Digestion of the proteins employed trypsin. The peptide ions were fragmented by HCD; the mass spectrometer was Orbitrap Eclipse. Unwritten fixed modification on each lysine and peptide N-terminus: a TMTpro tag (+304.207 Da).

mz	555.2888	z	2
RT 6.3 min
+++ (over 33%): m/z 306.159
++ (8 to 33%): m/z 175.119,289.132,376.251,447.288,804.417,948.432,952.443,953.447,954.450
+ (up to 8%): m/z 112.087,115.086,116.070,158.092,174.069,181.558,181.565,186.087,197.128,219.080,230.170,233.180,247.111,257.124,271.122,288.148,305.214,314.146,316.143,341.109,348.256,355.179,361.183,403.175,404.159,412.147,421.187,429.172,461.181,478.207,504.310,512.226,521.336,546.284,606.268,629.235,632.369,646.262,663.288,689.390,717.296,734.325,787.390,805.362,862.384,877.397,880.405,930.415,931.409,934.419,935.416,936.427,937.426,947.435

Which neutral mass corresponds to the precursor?
Evaluating 2 × (m/z − 1.00728) gives 1108.563 Da.

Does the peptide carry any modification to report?
Modifications to report: none.

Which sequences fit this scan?
* AAGQGDMR (almost certain)

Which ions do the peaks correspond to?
{"imm. R-NH3": 112.087, "y1-NH3": 158.092, "y1": 175.119, "int(GQ)": 186.087, "int(AGQ)": 257.124, "y2-H2O": 288.148, "y2-NH3": 289.132, "cleaved tag": 305.214, "y2": 306.159, "int(AGQG)": 314.146, "a1": 348.256, "b1": 376.251, "y3-H2O": 403.175, "y3-NH3": 404.159, "y3": 421.187, "b2": 447.288, "y4-NH3": 461.181, "y4": 478.207, "b3": 504.310, "precursor-H2O++": 546.284, "y5": 606.268, "b4": 632.369, "y6-NH3": 646.262, "y6": 663.288, "b5": 689.390, "y7-NH3": 717.296, "y7": 734.325, "b6-NH3": 787.390, "b6": 804.417}